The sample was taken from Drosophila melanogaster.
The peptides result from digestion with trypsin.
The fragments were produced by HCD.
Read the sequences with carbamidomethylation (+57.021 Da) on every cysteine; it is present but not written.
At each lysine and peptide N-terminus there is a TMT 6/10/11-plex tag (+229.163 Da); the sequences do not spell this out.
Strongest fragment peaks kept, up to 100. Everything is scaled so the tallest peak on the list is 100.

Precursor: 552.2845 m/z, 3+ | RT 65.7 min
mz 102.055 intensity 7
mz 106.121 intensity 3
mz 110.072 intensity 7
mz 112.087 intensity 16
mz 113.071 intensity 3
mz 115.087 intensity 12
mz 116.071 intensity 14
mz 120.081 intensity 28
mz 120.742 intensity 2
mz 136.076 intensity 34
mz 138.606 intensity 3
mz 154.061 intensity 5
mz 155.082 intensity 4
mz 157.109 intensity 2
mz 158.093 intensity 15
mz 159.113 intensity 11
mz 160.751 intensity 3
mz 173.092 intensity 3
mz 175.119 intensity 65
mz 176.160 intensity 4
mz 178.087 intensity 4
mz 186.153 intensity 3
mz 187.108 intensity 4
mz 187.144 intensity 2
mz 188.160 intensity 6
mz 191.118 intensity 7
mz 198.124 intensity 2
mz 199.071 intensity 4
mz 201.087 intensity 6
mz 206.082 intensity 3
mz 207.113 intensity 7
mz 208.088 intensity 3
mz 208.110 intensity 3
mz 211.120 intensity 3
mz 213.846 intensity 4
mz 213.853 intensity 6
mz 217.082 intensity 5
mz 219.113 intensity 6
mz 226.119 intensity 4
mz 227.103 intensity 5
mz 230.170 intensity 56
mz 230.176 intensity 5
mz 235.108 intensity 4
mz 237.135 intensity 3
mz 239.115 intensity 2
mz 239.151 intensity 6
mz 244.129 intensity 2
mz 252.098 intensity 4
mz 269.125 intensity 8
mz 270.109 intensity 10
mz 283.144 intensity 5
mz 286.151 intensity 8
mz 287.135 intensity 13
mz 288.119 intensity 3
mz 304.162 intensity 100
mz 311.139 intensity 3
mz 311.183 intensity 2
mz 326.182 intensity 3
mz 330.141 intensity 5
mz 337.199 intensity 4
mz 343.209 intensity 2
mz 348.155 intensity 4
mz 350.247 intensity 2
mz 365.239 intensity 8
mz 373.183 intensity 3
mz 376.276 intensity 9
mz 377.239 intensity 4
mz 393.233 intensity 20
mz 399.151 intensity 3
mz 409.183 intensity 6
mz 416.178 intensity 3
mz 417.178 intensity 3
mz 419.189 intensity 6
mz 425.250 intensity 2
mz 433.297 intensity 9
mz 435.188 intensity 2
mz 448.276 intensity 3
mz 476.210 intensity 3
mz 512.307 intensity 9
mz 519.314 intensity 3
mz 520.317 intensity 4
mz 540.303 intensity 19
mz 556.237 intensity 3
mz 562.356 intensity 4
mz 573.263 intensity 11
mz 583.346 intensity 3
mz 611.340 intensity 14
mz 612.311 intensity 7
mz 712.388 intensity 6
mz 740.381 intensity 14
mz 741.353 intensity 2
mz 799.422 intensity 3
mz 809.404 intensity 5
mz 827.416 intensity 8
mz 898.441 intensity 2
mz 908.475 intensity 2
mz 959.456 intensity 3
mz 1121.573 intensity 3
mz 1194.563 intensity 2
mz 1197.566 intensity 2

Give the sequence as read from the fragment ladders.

The precursor is at m/z 552.2845, its charge is 3+, and its neutral mass is 1653.832 Da.

y ions, from the C-terminus, starting at water plus a proton (19.018):
y1 175.119: +156.101 = R
y2 304.162: +129.043 = E
y3 419.189: +115.027 = a gap consistent with D
y4 476.210: +57.021 = G
y5 573.263: +97.053 = P
Whole peptide (MH+) minus the last y ion: 1081.58 = residues not identified by this step

b-ion series, N-terminus onward, starting at 1.007 (a proton):
b1 393.233: +392.226 = Y with the terminal +229.16
b2 540.303: +147.070 = F
b3 611.340: +71.037 = A
b4 740.381: +129.041 = E
b5 827.416: +87.035 = S

Between the cleavages of b 827.416 and y 573.263, by the precursor mass: 255.17 = a gap that may be R + V (this step gives no order)

These singly charged ions give only part of the sequence: YFAES[255.17 Da]PG[115.027 Da]ER.

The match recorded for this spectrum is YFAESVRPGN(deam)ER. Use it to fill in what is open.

Gap 255.17 -> VR (255.170)
Gap 115.027 -> N(deam) (115.027)
Peptide mass: 1653.831 Da (calculated).

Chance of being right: 0.99
Identified fragments: 102.055 imm E, 112.087 imm R-NH3, 120.081 imm F, 136.076 imm Y, 155.082 int PG, 157.109 y1-H2O, 158.093 y1-NH3, 159.113 int SV-CO, 173.092 int AE-CO, 175.119 y1, 187.108 int SV, 191.118 int FA-CO, 199.071 int ES-H2O, 201.087 int AE, 217.082 int ES, 219.113 int FA, 230.170 whole tag, 270.109 int PGN(deam), 286.151 y2-H2O, 287.135 y5++, 288.119 int AES, 304.162 y2, 311.183 int RPG, 343.209 int SVR, 348.155 int FAE, 365.239 a1, 393.233 b1, 399.151 int PGN(deam)E, 419.189 y3, 435.188 int FAES, 476.210 y4, 512.307 a2, 540.303 b2, 556.237 y5-NH3, 573.263 y5, 583.346 a3, 611.340 b3, 712.388 a4, 740.381 b4, 799.422 a5, 809.404 b5-H2O, 827.416 b5, 898.441 y8-NH3, 908.475 b6-H2O